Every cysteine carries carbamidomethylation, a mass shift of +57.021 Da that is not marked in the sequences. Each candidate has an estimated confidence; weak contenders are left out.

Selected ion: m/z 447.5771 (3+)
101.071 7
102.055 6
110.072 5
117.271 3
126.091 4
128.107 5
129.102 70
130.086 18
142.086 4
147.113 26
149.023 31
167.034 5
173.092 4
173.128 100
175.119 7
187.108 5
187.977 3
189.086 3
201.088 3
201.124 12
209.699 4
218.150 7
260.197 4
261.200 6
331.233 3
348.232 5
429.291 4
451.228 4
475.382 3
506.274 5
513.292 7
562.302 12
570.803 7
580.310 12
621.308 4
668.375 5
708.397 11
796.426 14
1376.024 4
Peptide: TVDTKQAHELAK, 0.99
Modifications: none; Elemental formula: C57H97N17O20; Monoisotopic mass: 1339.7096 Da; Explained intensity: 69%; Taxon: Homo sapiens; Precursor neutral mass: 1339.709 Da; Residues the ladder does not order: T1-V2, T4-K5, A7-E9
Fragment ions: 147.113: y1; 218.150: y2; 331.233: y3; 668.375: y6; 796.426: y7; 513.292: y9²⁺; 570.803: y10²⁺; 201.124: b2; 129.102: y1-H2O; 130.086: y1-NH3; 580.310: y5-NH3; 173.128: a2; 451.228: int(AHEL); 101.071: Q immonium; 102.055: E immonium; 110.072: H immonium

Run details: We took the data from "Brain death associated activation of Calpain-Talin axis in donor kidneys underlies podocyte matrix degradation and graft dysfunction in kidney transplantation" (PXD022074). The material is from Homo sapiens. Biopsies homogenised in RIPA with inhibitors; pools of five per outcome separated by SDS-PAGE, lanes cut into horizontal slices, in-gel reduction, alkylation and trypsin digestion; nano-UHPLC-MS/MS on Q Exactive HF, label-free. Recorded for this sample: run type: fraction series; material: kidney cortex biopsy, pooled; fraction: gel slice 20. Proteolytic enzyme: trypsin. Acquisition instrument: Q Exactive HF.